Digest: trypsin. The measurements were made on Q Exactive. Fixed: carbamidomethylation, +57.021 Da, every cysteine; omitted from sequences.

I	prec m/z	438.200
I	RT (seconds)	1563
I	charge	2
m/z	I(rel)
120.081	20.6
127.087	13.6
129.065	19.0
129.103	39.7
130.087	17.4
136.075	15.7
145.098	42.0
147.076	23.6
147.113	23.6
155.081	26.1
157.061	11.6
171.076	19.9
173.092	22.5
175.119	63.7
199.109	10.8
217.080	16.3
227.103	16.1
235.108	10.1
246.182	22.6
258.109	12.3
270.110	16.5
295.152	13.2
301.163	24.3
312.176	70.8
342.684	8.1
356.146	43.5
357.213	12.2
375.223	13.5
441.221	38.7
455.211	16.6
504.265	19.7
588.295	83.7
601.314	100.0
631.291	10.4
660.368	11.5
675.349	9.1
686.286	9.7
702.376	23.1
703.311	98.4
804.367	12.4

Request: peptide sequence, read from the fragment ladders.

A precursor at m/z 438.200 with charge 2+ means a neutral mass of 874.385 Da.

The y-ion series, read from the C-terminus, with a start of 19.018 (water plus a proton):
y1 175.119: +156.101 = R
y2 312.176: +137.057 = H
y3 441.221: +129.045 = E
y4 588.295: +147.074 = F
y5 703.311: +115.016 = D
y6 804.367: +101.056 = T
Mass difference, last y ion to MH+: 71.03 = A

The sequence assigned to this spectrum is ATDFEHR, and its computed mass is 874.393 Da.

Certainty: good, 90%
Peaks accounted for: 175.12 y1 +R, 312.18 y2 +H, 441.22 y3 +E, 588.30 y4 +F, 703.31 y5 +D, 804.37 y6 +T, 173.09 b2 +AT, 295.15 y2-NH3, 686.29 y5-NH3, 155.08 b2-H2O, 270.11 b3-H2O, 145.10 a2, 217.08 TD internal, 120.08 imm. F